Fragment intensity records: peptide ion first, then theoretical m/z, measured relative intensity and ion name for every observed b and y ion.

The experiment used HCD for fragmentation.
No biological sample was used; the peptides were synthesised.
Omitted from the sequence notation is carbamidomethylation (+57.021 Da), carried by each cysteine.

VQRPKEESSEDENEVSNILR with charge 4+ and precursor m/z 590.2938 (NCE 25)
175.119;5 "y1"
201.147;1 "y3^2+"
228.134;2 "b2"
258.169;1 "y4^2+"
288.203;12 "y2"
301.685;6 "y5^2+"
305.195;1 "b5^2+"
351.219;7 "y6^2+"
369.716;1 "b6^2+"
384.235;6 "b3"
390.863;1 "b10^3+"
401.287;7 "y3"
415.740;1 "y7^2+"
429.205;2 "b11^3+"
434.238;1 "b7^2+"
472.220;3 "b12^3+"
472.762;1 "y8^2+"
477.754;1 "b8^2+"
481.288;1 "b4"
510.234;6 "b13^3+"
515.330;16 "y4"
521.270;1 "b9^2+"
537.283;1 "y9^2+"
553.248;15 "b14^3+"
585.791;10 "b10^2+"
594.796;1 "y10^2+"
602.362;100 "y5"
609.383;1 "b5"
615.282;4 "b16^3+"
643.305;16 "b11^2+"
690.991;1 "b18^3+"
701.430;25 "y6"
707.826;21 "b12^2+"
738.426;1 "b6"
764.847;27 "b13^2+"
829.369;46 "b14^2+"
867.468;1 "b7"
878.903;3 "b15^2+"
922.419;1 "b16^2+"
944.516;1 "y8"
979.440;1 "b17^2+"
1035.982;1 "b18^2+"
1170.575;1 "b10"
1285.602;1 "b11"

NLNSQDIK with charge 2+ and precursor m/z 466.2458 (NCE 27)
147.113;9 "y1"
228.134;27 "b2"
260.197;22 "y2"
342.177;3 "b3"
375.224;5 "y3"
409.224;3 "y7^2+"
429.209;1 "b4"
503.282;4 "y4"
590.314;26 "y5"
672.295;1 "b6"
704.357;100 "y6"
817.441;6 "y7"

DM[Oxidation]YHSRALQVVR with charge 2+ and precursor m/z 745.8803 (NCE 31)
175.119;49 "y1"
421.272;6 "y7^2+"
533.317;7 "y9^2+"
559.756;13 "b9^2+"
609.290;9 "b10^2+"
614.849;12 "y10^2+"
658.824;4 "b11^2+"
685.436;5 "y6"
688.367;100 "y11^2+"
1118.505;4 "b9"
1316.642;13 "b11"

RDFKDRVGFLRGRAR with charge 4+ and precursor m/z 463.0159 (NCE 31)
175.119;63 "y1"
230.143;3 "y4^2+"
246.156;4 "y2"
272.135;42 "b2"
331.666;4 "b5^2+"
396.579;100 "y10^3+"
409.717;22 "b6^2+"
419.204;4 "b3"
464.262;27 "b11^3+"
466.780;15 "y8^2+"
516.315;32 "y9^2+"
526.643;53 "y13^3+"
535.302;19 "b13^3+"
547.299;13 "b4"
558.982;35 "b14^3+"
561.296;15 "b9^2+"
564.985;87 "y14^3+"
617.838;5 "b10^2+"
662.326;35 "b5"
802.450;5 "b13^2+"

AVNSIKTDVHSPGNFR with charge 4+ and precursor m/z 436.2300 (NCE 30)
171.113;22 "b2"
175.119;12 "y1"
285.156;1 "b3"
295.656;23 "y5^2+"
305.159;1 "y8^3+"
322.187;2 "y2"
339.172;7 "y6^2+"
355.861;1 "b10^3+"
372.188;2 "b4"
407.701;17 "y7^2+"
415.224;1 "b8^2+"
419.883;2 "y11^3+"
436.230;12 "b13^3+"
436.230;12 "y3"
457.236;24 "y8^2+"
457.577;2 "y12^3+"
474.244;2 "b14^3+"
485.272;2 "b5"
486.588;11 "y13^3+"
493.252;13 "y4"
514.749;3 "y9^2+"
524.602;42 "y14^3+"
533.288;2 "b10^2+"
557.625;18 "y15^3+"
565.273;17 "y10^2+"
576.804;1 "b11^2+"
590.305;100 "y5"
629.320;25 "y11^2+"
677.337;52 "y6"
685.862;9 "y12^2+"
729.378;8 "y13^2+"
786.400;3 "y14^2+"
814.395;7 "y7"
829.441;1 "b8"
913.464;2 "y8"
928.510;1 "b9"
1028.491;2 "y9"
1129.538;2 "y10"